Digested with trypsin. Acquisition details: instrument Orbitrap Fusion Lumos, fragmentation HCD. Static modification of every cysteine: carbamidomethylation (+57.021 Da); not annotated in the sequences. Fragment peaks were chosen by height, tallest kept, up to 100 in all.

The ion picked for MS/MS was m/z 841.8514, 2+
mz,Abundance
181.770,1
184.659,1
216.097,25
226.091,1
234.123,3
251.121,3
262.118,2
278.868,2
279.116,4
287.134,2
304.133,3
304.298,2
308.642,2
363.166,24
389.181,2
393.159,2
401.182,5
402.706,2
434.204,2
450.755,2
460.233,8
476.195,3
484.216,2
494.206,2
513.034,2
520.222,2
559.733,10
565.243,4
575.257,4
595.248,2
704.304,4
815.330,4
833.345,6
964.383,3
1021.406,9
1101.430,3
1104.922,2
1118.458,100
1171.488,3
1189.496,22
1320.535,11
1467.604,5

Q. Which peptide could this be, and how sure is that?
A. {"TNFMAPGMEEDRPMG": "confident"}

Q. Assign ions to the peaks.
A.
- 216.097: b2
- 234.123: internal NF-CO
- 251.121: internal FM-CO
- 262.118: internal NF
- 279.116: internal FM
- 304.133: y3
- 363.166: b3
- 393.159: internal NFM
- 460.233: y4
- 476.195: b4-H2O
- 494.206: b4
- 559.733: y10++
- 565.243: b5
- 575.257: y5
- 595.248: y11++
- 704.304: y6
- 815.330: y7-H2O
- 833.345: y7
- 964.383: y8
- 1021.406: y9
- 1101.430: y10-NH3
- 1118.458: y10
- 1171.488: y11-H2O
- 1189.496: y11
- 1320.535: y12
- 1467.604: y13

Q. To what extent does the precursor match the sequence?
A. m/z (calc) = 841.8522; error = -1.0 ppm.

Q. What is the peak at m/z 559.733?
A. m/z 559.733 is due to y10++, that is, the last 10 residues (PGMEEDRPMG), charge 2+.